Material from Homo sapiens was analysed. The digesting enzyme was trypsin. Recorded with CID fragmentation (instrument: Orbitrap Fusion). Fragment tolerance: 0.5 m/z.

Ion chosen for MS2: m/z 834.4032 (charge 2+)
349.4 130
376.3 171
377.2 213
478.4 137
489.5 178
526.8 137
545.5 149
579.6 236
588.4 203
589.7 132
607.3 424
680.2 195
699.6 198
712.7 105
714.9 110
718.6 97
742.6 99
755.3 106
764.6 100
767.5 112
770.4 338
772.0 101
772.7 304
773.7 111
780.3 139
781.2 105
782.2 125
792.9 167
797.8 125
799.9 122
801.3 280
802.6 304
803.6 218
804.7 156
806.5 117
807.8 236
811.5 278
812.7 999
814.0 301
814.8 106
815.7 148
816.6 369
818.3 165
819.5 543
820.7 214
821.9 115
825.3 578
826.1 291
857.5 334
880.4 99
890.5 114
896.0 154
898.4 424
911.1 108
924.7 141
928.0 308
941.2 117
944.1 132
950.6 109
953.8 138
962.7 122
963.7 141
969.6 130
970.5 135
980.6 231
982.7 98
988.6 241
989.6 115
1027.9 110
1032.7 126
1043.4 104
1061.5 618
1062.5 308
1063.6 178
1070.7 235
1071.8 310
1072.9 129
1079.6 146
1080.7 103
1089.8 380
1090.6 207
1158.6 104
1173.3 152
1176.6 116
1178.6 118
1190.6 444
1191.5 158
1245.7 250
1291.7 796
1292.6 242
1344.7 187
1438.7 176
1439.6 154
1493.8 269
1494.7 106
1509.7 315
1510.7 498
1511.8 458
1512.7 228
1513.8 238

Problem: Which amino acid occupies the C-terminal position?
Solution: Arginine [R].

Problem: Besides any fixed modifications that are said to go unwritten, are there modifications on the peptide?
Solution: Yes - a TMT 6/10/11-plex tag on the N-terminus.

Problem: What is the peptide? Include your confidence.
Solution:
  (tmt)-FTEYSMTSSVMR (confidence 99%)

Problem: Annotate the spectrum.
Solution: 349.4 = a1, 377.2 = b1, 478.4 = b2, 607.3 = b3, 770.4 = b4, 811.5 = y7, 825.3 = precursor-H2O 2+, 857.5 = b5, 898.4 = y8, 970.5 = b6-H2O, 988.6 = b6, 989.6 = b6 13C, 1061.5 = y9, 1062.5 = y9 13C, 1158.6 = b8-H2O, 1176.6 = b8, 1190.6 = y10, 1191.5 = y10 13C, 1245.7 = b9-H2O, 1291.7 = y11, 1292.6 = y11 13C, 1344.7 = b10-H2O, 1493.8 = b11, 1494.7 = b11 13C

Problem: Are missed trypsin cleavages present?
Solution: Count: 0.

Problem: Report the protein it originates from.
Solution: Protein LTV1 homolog (LTV1, Q96GA3), residues 240 to 251.

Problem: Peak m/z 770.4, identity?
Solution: m/z 770.4 is b4: the first 4 residues (FTEY), charge 1+.